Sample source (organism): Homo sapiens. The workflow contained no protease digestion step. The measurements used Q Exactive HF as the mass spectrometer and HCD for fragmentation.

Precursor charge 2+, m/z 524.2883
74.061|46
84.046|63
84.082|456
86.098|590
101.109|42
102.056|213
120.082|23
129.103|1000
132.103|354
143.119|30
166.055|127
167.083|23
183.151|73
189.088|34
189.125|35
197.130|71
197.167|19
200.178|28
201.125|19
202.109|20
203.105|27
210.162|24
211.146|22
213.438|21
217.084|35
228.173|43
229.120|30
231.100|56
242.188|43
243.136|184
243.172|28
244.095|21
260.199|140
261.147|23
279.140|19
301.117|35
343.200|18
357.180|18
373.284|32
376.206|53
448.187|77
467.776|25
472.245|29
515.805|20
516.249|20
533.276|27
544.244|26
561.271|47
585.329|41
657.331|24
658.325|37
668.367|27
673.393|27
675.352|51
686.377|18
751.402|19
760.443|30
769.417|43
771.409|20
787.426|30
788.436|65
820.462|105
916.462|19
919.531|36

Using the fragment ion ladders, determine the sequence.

The precursor has m/z 524.2883 and charge 2+, which gives a neutral mass of 1046.562 Da.

b ions read from the N-terminal end; the starting point is a proton (1.007):
b2 228.173: +227.166 = perhaps K + V (order unknown)
b3 343.200: +115.027 = D
b4 472.245: +129.045 = E
b5 585.329: +113.084 = L/I
b6 686.377: +101.048 = T
b7 787.426: +101.049 = T
b8 916.462: +129.036 = E
From the final b ion to the whole peptide (MH+ minus water): 113.10 = L/I

Sequence with mass gaps: (227.166 Da)DELTTEL. L = Leu or Ile.

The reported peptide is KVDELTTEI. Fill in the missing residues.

KV weighs 227.163, for the gap of 227.166.
Its calculated mass is 1046.550 Da, and the precursor gives 1046.562.

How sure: secure, 99%
Peak identities: 74.06 is immonium T, 84.05 is immonium E-H2O, 84.08 is immonium K-NH3, 86.10 is immonium L/I, 101.11 is a1+, 102.06 is immonium E, 132.10 is y1+, 200.18 is a2+, 210.16 is b2-H2O+, 211.15 is b2-NH3+, 228.17 is b2+, 243.14 is y2-H2O+, 261.15 is y2+, 343.20 is b3+, 472.25 is b4+, 585.33 is b5+, 668.37 is b6-H2O+, 686.38 is b6+, 769.42 is b7-H2O+, 787.43 is b7+, 916.46 is b8+